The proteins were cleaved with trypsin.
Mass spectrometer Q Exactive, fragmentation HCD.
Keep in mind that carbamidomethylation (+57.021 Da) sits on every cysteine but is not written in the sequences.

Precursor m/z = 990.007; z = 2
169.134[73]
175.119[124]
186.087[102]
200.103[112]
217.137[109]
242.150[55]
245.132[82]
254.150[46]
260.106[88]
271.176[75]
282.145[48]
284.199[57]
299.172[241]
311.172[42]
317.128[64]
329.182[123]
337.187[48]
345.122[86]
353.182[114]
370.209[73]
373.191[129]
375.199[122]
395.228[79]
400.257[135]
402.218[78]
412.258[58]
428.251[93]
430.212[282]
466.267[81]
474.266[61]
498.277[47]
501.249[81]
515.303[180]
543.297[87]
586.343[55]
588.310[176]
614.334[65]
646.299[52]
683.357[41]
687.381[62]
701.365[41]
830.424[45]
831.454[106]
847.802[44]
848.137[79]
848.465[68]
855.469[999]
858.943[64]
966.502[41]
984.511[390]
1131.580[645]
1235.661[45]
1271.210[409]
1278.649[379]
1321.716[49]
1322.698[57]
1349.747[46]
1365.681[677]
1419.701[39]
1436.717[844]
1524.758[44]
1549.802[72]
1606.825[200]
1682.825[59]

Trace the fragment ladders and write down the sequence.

The precursor, m/z 990.007 with charge state 2+, has neutral mass 1977.999 Da.

The y series is read from the C-terminus and starts from water plus a proton (19.018):
y1 175.119: +156.101 = R
y3 375.199: +200.080 = a gap, perhaps A + E
y4 474.266: +99.067 = V
y5 588.310: +114.044 = N
y6 687.381: +99.071 = V
y8 855.469: +168.088 = a gap, perhaps A + P
y9 984.511: +129.042 = E
y10 1131.580: +147.069 = F
y11 1278.649: +147.069 = F
y12 1365.681: +87.032 = S
y13 1436.717: +71.036 = A
y14 1549.802: +113.085 = L/I
y15 1606.825: +57.023 = G
Interval from the last y ion to the full peptide (MH+): 372.18 = a stretch of undetermined residues

The b ions, taken from the N-terminus, build up from a proton (1.007):
b2 245.132: +244.125 = a gap, perhaps F + P, or L/I + M
b3 373.191: +128.059 = Q
b4 430.212: +57.021 = G
b5 543.297: +113.085 = L/I
b6 614.334: +71.037 = A
b7 701.365: +87.031 = S

So far the sequence reads [244.125]QGLASFFE[168.088]VNV[200.080]R, with masses in place of the unread parts. Mass does not tell L from I, so L stands for either.

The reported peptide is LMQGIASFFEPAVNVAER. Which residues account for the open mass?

244.125: LM, 244.125 by calculation
168.088: PA, 168.090 by calculation
200.080: AE, 200.080 by calculation
Calculated mass 1977.998 Da; observed 1977.999 Da.

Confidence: very strong
Annotated peaks:
| m/z | ion |
|---|---|
| 175.119 | y1+ |
| 375.199 | y3+ |
| 474.266 | y4+ |
| 588.310 | y5+ |
| 687.381 | y6+ |
| 855.469 | y8+ |
| 984.511 | y9+ |
| 1131.580 | y10+ |
| 1278.649 | y11+ |
| 1365.681 | y12+ |
| 1436.717 | y13+ |
| 1549.802 | y14+ |
| 1606.825 | y15+ |
| 245.132 | b2+ |
| 373.191 | b3+ |
| 430.212 | b4+ |
| 543.297 | b5+ |
| 614.334 | b6+ |
| 701.365 | b7+ |
| 966.502 | y9-H2O+ |
| 1419.701 | y13-NH3+ |
| 858.943 | y16-H2O++ |
| 830.424 | b8-H2O+ |
| 217.137 | a2+ |
| 402.218 | a4+ |
| 515.303 | a5+ |
| 186.087 | internal QG |
| 242.150 | internal GIA |
| 260.106 | internal MQ |
| 299.172 | internal QGI |
| 317.128 | internal MQG |
| 329.182 | internal GIAS |
| 370.209 | internal QGIA |